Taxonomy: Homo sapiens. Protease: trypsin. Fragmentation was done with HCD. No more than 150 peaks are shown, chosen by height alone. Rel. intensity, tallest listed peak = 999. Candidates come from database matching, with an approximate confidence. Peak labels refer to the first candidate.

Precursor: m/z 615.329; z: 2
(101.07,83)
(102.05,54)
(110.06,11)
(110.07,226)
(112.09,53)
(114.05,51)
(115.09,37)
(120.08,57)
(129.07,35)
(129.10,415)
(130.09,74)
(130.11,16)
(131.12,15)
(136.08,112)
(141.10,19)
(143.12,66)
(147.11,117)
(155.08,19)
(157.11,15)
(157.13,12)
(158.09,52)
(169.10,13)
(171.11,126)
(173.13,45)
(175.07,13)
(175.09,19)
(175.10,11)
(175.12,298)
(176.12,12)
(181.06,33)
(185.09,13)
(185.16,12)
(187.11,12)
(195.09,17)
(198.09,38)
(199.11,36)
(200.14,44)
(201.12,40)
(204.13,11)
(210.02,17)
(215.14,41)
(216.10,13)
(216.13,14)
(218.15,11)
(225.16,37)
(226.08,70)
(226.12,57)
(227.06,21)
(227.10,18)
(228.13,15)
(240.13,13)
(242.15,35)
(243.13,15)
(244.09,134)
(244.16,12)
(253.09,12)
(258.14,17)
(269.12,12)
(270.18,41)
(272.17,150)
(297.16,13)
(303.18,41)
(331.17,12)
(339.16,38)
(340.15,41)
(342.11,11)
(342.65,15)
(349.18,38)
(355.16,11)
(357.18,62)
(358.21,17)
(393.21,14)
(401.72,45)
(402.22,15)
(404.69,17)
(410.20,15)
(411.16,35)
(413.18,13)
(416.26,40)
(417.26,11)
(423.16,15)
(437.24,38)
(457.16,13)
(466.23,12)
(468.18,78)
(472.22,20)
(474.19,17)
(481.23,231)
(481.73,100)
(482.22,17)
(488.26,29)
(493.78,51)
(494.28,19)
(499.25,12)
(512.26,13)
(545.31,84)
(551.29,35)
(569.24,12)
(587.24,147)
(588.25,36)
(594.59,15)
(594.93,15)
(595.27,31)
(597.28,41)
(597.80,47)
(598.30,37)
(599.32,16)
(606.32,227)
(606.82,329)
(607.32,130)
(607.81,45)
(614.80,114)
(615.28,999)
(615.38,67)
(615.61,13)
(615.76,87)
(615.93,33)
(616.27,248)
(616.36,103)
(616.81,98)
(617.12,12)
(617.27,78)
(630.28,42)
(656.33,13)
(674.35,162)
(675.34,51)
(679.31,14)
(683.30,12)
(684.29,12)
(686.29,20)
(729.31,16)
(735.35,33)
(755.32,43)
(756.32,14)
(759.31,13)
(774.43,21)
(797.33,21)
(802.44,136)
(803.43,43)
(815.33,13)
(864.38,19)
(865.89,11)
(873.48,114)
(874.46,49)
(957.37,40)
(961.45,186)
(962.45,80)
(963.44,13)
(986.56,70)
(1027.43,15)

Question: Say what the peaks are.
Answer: 101.07 (a1), 102.05 (imm(E)), 112.09 (imm(R-NH3)), 157.11 (y1-H2O), 158.09 (y1-NH3), 175.12 (y1), 176.12 (y1 M+1), 216.10 (a2), 226.08 (b2-H2O), 227.06 (b2-NH3), 244.09 (b2), 303.18 (y2), 339.16 (b3-H2O), 340.15 (b3-NH3), 357.18 (b3), 393.21 (y6-NH3^2+), 401.72 (y6^2+), 402.22 (y6^2+ M+1), 410.20 (b4-H2O), 416.26 (y3), 417.26 (y3 M+1), 437.24 (y7^2+), 493.78 (y8^2+), 494.28 (y8^2+ M+1), 545.31 (y4), 551.29 (y9^2+), 606.32 (parent-H2O^2+), 606.82 (parent-NH3^2+), 607.32 (parent-NH3^2+ M+1), 656.33 (y5-H2O), 674.35 (y5), 802.44 (y6), 873.48 (y7), 986.56 (y8)

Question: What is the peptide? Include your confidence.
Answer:
* QDLAKEEIQR - secure

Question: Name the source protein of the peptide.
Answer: Nuclear pore complex protein Nup88 (NUP88, Q99567), residues 580 to 589.

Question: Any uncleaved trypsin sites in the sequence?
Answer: Total missed: 1 (after K5).

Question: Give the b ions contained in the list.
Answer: b2 and b3.